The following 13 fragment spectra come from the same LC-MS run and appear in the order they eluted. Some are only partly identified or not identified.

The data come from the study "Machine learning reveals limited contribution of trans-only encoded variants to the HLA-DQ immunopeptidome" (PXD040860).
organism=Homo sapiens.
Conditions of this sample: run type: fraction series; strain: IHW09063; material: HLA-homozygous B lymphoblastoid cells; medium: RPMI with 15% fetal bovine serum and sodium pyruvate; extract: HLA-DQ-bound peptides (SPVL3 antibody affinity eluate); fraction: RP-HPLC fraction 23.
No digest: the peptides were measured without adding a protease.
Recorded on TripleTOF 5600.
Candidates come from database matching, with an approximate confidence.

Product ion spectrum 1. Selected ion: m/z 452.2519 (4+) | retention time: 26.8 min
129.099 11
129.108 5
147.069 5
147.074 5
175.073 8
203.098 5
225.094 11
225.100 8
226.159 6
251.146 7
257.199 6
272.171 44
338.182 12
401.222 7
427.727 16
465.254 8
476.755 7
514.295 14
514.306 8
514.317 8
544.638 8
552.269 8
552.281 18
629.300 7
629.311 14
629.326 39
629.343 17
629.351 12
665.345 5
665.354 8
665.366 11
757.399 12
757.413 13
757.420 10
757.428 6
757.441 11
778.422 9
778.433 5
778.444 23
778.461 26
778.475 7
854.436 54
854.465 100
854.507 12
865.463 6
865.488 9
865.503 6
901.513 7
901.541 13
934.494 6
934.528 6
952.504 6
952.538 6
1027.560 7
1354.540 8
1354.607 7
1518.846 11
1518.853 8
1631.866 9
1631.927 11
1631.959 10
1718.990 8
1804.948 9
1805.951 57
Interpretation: SSLLSHLVDPKDLEPR
Match confidence: 0.99
Peak labels:
147.074: a2
175.073: b2
272.171: y2
338.182: internal LSH
401.222: y3
427.727: y7²⁺
476.755: b9²⁺
514.295: y4
544.638: b15³⁺
629.326: y5
757.420: y6
854.465: y7
934.494: b9-H2O
952.504: b9
1518.846: y13
1631.866: b15
1631.927: y14
1718.990: y15

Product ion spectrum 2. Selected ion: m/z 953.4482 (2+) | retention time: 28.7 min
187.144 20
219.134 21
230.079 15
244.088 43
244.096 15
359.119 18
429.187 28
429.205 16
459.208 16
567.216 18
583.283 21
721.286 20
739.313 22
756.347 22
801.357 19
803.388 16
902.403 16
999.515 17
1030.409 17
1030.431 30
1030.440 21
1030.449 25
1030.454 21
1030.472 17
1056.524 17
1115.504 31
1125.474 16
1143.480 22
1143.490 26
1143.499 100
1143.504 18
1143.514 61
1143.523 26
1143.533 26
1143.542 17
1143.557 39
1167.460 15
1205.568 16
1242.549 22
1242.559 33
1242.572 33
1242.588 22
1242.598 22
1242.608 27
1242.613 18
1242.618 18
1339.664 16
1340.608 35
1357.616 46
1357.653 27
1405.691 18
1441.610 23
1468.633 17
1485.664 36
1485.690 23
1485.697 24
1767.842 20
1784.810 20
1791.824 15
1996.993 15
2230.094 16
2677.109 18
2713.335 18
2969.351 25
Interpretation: NDEAATHYGAIVDQMTLG
Match confidence: 0.99
Peak labels:
230.079: b2
359.119: b3
429.187: internal HYGA
459.208: internal THYG
721.286: b7-H2O
739.313: b7
1030.431: b10
1115.504: a11
1125.474: b11-H2O
1143.504: b11
1242.572: b12
1340.608: b13-NH3
1357.616: b13
1405.691: y13
1468.633: b14-NH3
1485.664: b14
1791.824: y17

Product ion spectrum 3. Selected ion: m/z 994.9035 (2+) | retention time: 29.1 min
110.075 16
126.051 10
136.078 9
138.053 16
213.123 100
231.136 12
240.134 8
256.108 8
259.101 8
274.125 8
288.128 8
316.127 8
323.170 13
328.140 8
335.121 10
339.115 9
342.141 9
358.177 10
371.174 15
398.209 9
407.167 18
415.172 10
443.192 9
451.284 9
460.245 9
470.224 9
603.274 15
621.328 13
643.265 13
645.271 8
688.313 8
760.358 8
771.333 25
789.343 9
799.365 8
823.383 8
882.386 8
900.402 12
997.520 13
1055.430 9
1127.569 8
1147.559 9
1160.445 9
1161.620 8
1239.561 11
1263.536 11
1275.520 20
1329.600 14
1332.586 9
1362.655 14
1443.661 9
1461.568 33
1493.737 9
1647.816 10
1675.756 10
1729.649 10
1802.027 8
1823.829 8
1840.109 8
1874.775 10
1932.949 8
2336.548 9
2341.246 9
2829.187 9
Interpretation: KPEDWDEEMDGEWEPP
Match confidence: 0.90
Peak labels:
213.123: y2
470.224: b4
771.333: b6
882.386: b7-H2O
900.402: b7
1160.445: b9
1275.520: b10
1461.568: b12

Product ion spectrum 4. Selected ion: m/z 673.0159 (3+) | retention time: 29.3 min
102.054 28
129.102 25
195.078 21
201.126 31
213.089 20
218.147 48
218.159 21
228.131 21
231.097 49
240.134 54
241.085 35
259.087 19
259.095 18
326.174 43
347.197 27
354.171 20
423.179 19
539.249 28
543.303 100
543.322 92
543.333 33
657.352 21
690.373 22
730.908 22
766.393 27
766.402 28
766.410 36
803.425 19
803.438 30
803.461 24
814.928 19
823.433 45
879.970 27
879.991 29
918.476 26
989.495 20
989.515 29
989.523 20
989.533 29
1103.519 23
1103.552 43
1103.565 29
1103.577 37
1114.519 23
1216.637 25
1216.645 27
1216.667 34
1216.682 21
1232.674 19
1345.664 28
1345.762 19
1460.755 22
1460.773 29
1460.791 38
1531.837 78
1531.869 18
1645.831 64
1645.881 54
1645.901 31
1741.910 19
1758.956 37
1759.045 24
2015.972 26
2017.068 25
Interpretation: EELNADLFRGTLDPVEKA
Match confidence: 0.99
Peak labels:
102.054: a1
201.126: y2-NH3
213.089: internal DP
218.147: y2
231.097: a2
241.085: b2-H2O
259.095: b2
326.174: internal LDP
347.197: y3
354.171: b3-H2O
539.249: b5-H2O
543.303: y10²⁺
543.322: y5
730.908: y13²⁺
766.410: y14²⁺
814.928: y15-NH3²⁺
823.433: y15²⁺
879.970: y16²⁺
1232.674: y11
1345.762: y12
1460.773: y13
1531.837: y14
1645.831: y15
1741.910: y16-NH3
1758.956: y16

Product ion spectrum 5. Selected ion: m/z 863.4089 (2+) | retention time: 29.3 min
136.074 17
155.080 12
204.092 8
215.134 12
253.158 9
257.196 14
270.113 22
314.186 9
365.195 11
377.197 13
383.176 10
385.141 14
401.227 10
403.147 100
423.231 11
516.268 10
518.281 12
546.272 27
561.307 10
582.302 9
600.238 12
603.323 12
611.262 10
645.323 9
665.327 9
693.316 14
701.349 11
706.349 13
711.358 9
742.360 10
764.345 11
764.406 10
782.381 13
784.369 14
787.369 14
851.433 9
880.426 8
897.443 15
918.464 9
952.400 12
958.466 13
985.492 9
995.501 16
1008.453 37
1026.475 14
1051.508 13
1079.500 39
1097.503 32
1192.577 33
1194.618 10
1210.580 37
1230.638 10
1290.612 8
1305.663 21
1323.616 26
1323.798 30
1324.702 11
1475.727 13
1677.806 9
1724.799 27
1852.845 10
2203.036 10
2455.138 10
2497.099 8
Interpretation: EPTVHFAEDALLPGDD
Match confidence: 0.90
Peak labels:
155.080: internal PG
270.113: internal PGD
385.141: y4-H2O
403.147: y4
546.272: b5-H2O
582.302: internal PTVHF
693.316: b6-H2O
711.358: b6
764.345: b7-H2O
782.381: b7
1008.453: b9-H2O
1026.475: b9
1079.500: b10-H2O
1097.503: b10
1192.577: b11-H2O
1210.580: b11
1305.663: b12-H2O
1323.616: b12

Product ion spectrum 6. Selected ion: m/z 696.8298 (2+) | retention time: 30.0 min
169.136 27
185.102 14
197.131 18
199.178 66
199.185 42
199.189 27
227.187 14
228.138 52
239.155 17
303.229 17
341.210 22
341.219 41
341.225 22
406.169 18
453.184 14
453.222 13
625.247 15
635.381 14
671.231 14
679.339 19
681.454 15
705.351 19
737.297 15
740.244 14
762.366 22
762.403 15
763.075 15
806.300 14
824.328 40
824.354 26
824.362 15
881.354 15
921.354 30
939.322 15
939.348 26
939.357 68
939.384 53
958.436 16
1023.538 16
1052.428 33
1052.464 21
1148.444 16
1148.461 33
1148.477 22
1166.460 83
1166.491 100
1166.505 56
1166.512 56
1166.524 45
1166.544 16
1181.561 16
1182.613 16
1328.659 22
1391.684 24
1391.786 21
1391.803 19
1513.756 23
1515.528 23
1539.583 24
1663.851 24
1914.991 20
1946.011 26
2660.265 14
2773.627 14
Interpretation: LINLDSCIDHSY
Match confidence: 0.99
Peak labels:
199.178: a2
341.219: b3
406.169: y3
737.297: y6
806.300: y7-H2O
824.328: y7
921.354: y8-H2O
939.348: y8
1052.428: y9
1148.461: y10-H2O
1166.491: y10

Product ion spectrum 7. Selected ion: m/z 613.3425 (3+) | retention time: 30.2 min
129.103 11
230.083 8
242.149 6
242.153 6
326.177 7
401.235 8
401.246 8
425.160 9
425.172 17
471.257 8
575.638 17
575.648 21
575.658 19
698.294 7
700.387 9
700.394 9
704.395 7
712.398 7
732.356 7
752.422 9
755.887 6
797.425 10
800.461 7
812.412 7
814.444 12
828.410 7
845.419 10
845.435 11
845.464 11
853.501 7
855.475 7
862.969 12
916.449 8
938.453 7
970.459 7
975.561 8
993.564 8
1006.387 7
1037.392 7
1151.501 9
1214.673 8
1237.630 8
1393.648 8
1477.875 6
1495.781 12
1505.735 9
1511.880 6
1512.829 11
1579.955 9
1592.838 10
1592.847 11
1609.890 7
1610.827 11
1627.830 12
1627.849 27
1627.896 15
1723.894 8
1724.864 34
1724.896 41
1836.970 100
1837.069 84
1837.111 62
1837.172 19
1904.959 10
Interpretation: LPDLGKLQQLEDKLNN
Match confidence: 0.99
Peak labels:
230.083: y2-NH3
326.177: b3
471.257: y4-NH3
575.648: y15³⁺
700.387: y12²⁺
732.356: y6
814.444: y14²⁺
828.410: y7-NH3
845.435: y7
853.501: b15²⁺
862.969: y15²⁺
975.561: b9-H2O
993.564: b9
1214.673: y10
1495.781: y13-NH3
1512.829: y13
1609.890: y14-H2O
1610.827: y14-NH3
1627.849: y14
1724.896: y15

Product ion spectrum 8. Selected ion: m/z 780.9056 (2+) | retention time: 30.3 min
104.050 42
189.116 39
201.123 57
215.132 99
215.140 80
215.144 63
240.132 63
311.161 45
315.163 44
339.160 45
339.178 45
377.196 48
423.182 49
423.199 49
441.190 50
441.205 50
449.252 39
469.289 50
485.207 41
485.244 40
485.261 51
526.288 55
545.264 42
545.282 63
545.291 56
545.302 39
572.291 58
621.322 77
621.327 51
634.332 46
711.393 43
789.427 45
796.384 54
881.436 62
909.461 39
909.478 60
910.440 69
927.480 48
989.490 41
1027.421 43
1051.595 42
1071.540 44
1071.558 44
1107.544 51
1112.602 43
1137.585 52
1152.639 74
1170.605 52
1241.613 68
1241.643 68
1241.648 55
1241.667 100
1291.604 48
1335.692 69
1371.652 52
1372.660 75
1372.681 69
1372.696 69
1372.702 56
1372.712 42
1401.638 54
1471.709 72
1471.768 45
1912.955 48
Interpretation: ELTDLNQIKDAMVA
Match confidence: 0.90
Peak labels:
104.050: M immonium
215.140: a2
315.163: internal KDA
441.205: b4-H2O
572.291: b5
621.322: b11²⁺
634.332: y6
796.384: b7-H2O
909.461: b8-H2O
910.440: b8-NH3
927.480: b8
989.490: y9
1170.605: b10
1241.643: b11
1372.681: b12
1471.768: b13

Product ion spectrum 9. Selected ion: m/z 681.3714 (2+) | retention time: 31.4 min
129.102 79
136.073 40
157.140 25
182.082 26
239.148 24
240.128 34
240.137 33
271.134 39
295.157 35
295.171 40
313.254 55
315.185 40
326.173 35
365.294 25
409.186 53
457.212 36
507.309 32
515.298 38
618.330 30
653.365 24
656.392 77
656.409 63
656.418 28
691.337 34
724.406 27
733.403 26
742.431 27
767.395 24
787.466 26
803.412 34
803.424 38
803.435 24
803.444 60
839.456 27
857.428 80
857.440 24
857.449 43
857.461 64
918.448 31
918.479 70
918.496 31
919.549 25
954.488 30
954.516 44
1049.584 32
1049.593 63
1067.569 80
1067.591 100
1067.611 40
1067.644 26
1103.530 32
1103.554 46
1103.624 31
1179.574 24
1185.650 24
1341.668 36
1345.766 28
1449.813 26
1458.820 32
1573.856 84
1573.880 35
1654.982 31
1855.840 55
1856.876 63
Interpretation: LSTVNGVADPIIY
Match confidence: 0.99
Peak labels:
136.073: Y immonium
182.082: y1
295.171: y2
515.298: b5
653.365: b7-H2O
724.406: b8-H2O
742.431: b8
839.456: b9-H2O
857.440: b9
954.488: b10
1049.584: b11-H2O
1067.569: b11

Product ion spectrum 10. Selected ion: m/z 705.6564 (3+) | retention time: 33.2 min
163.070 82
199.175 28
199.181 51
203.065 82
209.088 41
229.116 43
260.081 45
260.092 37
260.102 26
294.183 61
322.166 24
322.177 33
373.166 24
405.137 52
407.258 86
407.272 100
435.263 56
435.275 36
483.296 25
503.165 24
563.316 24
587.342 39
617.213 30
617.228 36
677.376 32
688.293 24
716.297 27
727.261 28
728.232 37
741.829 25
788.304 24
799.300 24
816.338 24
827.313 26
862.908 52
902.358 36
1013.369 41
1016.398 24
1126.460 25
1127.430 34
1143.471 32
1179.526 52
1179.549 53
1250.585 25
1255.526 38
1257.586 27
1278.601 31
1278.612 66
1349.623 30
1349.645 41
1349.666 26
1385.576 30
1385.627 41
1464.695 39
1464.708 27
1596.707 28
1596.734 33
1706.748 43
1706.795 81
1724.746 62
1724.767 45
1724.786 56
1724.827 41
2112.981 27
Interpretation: EPIIQNFCHDVADNQIDSG
Match confidence: 0.60
Peak labels:
163.070: y2
209.088: b2-H2O
260.092: y3-H2O
322.177: b3-H2O
373.166: y4-H2O
435.263: b4-H2O
503.165: internal FCHD
563.316: b5-H2O
677.376: b6-H2O
741.829: b13²⁺
862.908: b15²⁺
1016.398: y10-NH3
1179.526: b10-H2O
1255.526: y12-H2O
1278.601: b11-H2O
1349.623: b12-H2O
1464.695: b13-H2O
1596.707: b14
1706.748: b15-H2O
1724.767: b15

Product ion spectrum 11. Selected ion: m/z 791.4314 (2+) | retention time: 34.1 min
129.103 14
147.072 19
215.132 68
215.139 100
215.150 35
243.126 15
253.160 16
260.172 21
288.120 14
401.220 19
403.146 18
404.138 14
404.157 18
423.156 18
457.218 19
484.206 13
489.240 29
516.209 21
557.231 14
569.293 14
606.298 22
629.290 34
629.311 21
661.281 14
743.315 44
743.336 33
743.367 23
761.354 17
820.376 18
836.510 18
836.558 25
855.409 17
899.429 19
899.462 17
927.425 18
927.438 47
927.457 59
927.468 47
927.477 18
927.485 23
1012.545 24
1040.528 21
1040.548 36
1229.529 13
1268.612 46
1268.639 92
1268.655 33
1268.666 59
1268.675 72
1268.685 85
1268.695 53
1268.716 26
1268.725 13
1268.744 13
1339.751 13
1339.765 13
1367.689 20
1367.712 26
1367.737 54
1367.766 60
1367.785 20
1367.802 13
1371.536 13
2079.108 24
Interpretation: IREDDNIAIIDVPV
Match confidence: 0.90
Peak labels:
215.139: y2
253.160: b2-NH3
629.290: b5
743.336: b6
899.462: a8
927.457: b8
1012.545: a9
1040.528: b9
1268.655: b11
1367.712: b12

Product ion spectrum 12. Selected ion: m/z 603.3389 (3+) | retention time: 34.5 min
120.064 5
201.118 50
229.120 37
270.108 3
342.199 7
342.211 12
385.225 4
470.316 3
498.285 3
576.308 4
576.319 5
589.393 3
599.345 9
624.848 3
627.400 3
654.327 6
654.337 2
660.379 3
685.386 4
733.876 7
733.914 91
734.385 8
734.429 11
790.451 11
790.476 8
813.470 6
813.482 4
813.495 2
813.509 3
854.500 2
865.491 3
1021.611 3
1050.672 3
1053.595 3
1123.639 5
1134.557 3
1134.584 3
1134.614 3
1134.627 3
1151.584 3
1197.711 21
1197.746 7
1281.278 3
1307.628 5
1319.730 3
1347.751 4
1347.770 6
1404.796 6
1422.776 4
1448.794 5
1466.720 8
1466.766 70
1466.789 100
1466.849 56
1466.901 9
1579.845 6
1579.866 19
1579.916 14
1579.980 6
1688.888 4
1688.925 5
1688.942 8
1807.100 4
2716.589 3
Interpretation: DLIPGDLRDLRVEPVT
Match confidence: 0.90
Peak labels:
120.064: y1
201.118: a2
229.120: b2
270.108: internal PGD
342.199: b3
599.345: y10²⁺
654.327: internal PGDLRD
685.386: y12²⁺
733.914: y13²⁺
790.451: y14²⁺
813.482: y7
1197.711: y10
1448.794: y13-H2O
1466.789: y13
1579.866: y14
1688.925: b15

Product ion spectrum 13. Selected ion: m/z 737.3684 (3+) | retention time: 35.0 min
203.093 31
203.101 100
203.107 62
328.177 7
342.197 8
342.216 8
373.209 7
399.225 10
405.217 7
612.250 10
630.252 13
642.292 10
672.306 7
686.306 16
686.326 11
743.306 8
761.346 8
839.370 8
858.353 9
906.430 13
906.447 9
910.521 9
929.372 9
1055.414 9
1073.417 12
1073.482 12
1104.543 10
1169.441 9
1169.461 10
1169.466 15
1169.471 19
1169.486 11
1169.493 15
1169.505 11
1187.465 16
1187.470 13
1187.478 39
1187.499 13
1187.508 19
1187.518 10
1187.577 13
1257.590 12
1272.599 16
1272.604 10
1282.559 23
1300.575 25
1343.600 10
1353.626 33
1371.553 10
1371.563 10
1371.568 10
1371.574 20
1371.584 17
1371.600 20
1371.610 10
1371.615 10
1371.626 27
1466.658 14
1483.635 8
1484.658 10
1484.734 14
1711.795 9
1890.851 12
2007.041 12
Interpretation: EEADIREDDNIAIIDVPVPS
Match confidence: 0.90
Peak labels:
203.101: y2
342.197: internal IID
399.225: y4
686.306: b12²⁺
906.430: b16²⁺
910.521: y9
1055.414: b9-H2O
1073.417: b9
1169.471: b10-H2O
1187.478: b10
1282.559: b11-H2O
1300.575: b11
1343.600: a12
1353.626: b12-H2O
1371.600: b12
1466.658: b13-H2O
1484.658: b13
1890.851: b17-H2O